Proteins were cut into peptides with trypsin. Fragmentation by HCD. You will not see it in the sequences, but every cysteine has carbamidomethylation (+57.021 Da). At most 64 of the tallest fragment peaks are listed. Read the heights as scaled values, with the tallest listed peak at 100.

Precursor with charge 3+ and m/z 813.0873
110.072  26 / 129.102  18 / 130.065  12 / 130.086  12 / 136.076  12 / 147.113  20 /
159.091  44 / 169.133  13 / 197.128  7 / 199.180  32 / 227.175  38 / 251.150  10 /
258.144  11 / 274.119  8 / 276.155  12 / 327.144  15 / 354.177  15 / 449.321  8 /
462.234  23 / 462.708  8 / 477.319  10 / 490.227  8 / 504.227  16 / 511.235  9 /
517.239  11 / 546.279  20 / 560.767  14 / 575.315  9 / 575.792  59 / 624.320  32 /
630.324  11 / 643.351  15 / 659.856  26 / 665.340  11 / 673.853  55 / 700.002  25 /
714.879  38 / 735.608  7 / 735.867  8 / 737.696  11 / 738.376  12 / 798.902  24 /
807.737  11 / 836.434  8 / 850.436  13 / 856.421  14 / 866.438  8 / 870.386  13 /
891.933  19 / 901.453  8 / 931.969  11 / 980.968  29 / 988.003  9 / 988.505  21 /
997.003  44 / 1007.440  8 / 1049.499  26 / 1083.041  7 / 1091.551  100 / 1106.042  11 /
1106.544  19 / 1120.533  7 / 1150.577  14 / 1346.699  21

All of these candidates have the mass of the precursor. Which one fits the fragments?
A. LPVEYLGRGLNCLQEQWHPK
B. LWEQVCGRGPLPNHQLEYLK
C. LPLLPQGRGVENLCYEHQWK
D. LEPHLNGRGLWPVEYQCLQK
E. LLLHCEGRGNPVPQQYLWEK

It is E, LLLHCEGRGNPVPQQYLWEK. A count of matched b and y ions gives 1 for A, 1 for B, 1 for C, 1 for D and 22 for E.

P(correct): 99%
Assigned peaks:
110.07  immonium H
129.10  y1-H2O
130.09  y1-NH3
136.08  immonium Y
147.11  y1
159.09  immonium W
169.13  internal PV-CO
197.13  internal PV
199.18  a2
227.18  b2
251.15  internal LH
258.14  y2-H2O
276.16  y2
354.18  internal PQQ
449.32  a4
462.23  y3
477.32  b4
517.24  internal PQQY
546.28  y8^2
575.32  y4
575.79  b10^2
624.32  b11^2
630.32  internal PQQYL
665.34  b12-NH3^2
673.85  b12^2
700.00  y17^3
737.70  y18^3
738.38  y5
836.43  y14^2
850.44  b15^2
866.44  y6
931.97  b16^2
980.97  y16^2
988.51  b17^2
1049.50  y17^2
1091.55  y8
1106.04  y18^2
1106.54  y18^2 M+1
1150.58  b10
1346.70  b12